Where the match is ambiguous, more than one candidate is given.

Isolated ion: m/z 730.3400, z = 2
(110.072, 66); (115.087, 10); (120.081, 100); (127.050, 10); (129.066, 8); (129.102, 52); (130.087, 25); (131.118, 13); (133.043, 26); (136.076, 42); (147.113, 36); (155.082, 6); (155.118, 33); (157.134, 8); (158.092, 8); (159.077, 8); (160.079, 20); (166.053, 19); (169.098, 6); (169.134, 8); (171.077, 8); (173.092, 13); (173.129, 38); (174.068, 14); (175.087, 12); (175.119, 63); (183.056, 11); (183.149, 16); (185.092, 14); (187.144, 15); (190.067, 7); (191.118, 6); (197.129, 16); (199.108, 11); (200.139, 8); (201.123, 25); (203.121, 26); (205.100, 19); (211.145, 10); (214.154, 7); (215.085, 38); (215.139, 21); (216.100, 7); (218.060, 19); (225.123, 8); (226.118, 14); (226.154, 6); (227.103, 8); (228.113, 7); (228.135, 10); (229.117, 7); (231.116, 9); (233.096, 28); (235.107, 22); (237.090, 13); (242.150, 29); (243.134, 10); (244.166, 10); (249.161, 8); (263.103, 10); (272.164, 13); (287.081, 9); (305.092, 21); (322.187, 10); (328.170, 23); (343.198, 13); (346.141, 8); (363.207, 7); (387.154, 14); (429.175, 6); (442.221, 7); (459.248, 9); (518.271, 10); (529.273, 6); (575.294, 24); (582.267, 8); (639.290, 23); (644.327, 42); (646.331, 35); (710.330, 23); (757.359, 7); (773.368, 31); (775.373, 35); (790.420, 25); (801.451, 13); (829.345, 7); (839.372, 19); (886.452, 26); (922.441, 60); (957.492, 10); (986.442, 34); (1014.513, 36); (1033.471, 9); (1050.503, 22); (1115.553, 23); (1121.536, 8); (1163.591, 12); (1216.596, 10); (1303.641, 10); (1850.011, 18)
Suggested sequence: MTLQFEAGPM[Oxidation]YR, 0.99
Modified residues: oxidation on M10 | Precursor mass error: +1.3 ppm | Backbone bonds with an ion: 7 of 11 | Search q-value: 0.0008 | Precursor neutral mass: 1458.665 Da | Residues the ladder does not order: M1-T2, L3-Q4, P9-Y11
Assignments:
120.081,imm. F
136.076,imm. Y
158.092,y1-NH3+
175.119,y1+
205.100,a2+
215.085,b2-H2O+
226.118,AGP internal
233.096,b2+
328.170,b3-H2O+
343.198,TLQ internal
518.271,y4-CH4SO+
575.294,y5-CH4SO+
582.267,y4+
639.290,y5+
646.331,y6-CH4SO+
710.330,y6+
775.373,y7-CH4SO+
839.372,y7+
922.441,y8-CH4SO+
986.442,y8+
1050.503,y9-CH4SO+
1163.591,y10-CH4SO+

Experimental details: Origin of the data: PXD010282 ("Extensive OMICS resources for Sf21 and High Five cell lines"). Species in the dataset: Spodoptera frugiperda and Trichoplusia ni. Conditions of this sample: strain: Sf21; material: cells; extract: tryptic peptides, high pH reversed-phase prefractionated; method: MaxQuant Andromeda peak list, HCD FTMS. Digestion protease: trypsin. Multiply charged fragments may be listed at their singly charged m/z, since the data were charge-deconvoluted.